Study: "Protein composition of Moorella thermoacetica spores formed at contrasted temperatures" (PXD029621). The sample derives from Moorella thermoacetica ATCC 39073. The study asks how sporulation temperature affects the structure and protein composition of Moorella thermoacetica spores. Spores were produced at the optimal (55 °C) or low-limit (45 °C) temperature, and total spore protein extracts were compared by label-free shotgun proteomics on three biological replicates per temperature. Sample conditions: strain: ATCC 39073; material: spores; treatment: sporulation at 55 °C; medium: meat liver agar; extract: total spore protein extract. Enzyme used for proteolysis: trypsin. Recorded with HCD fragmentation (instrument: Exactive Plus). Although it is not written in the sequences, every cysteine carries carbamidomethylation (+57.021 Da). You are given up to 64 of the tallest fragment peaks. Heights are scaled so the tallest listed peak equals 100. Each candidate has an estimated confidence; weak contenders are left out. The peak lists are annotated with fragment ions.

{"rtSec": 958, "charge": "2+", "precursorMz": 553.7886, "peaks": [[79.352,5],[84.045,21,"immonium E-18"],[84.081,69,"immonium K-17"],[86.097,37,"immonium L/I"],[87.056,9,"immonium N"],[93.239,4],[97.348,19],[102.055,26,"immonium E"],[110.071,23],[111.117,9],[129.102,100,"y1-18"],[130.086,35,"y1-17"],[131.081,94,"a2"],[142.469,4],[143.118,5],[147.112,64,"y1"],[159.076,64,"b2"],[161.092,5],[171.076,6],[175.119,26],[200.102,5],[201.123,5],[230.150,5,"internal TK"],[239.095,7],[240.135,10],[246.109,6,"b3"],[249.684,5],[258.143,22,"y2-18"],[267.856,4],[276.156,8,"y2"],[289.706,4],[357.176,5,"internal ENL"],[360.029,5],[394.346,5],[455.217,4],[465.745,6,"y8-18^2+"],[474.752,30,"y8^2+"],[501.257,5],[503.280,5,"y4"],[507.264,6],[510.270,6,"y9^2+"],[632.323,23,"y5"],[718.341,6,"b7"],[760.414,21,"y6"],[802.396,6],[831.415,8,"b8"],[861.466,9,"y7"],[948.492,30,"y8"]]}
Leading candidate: SASTKENLEK
Estimated confidence: 99%
Error: +1.0 ppm | Cleavages seen: 9 of 9 | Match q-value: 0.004 | Neutral mass: 1105.563 Da | Order taken from the database: none